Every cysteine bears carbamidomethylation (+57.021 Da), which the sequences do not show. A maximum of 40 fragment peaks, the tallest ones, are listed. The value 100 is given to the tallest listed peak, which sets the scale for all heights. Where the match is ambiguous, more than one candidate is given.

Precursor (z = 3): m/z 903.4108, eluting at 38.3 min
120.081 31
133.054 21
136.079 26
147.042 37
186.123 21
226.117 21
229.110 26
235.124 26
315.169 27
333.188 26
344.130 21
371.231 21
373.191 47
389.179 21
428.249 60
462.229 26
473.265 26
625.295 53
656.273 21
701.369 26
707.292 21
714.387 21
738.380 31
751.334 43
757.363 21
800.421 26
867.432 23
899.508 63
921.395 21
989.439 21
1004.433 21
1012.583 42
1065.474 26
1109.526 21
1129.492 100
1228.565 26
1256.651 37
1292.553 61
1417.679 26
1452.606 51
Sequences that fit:
#1 GKEIPQFVLDECYDM[Oxidation]ELYEWK 99%
Modifications: oxidation on M15
Molecular formula: C123H178N26O39S2
Bond coverage: 14 of 20
Neutral mass: 2707.211 Da
Order taken from the database: G1-K2, P5-F7, D10-E11, D14-M15, W20-K21
Fragment matches: 1129.492 is y8, 899.508 is b8, 1292.553 is y9, 428.249 is b4, 625.295 is y4, 1452.606 is y10, 1012.583 is b9, 1256.651 is b11, 120.081 is imm(F), 738.380 is y5, 315.169 is b3, 136.079 is imm(Y), 333.188 is y2, 462.229 is y3, 800.421 is b7, 867.432 is y6, 186.123 is b2, 226.117 is int(PQ), 371.231 is int(KEI), 921.395 is b15^2

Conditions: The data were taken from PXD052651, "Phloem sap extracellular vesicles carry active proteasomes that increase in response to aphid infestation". Sampled organism(s): Cucumis melo var. momordica. Digestion: trypsin. Tandem mass spectra were obtained on TripleTOF 5600.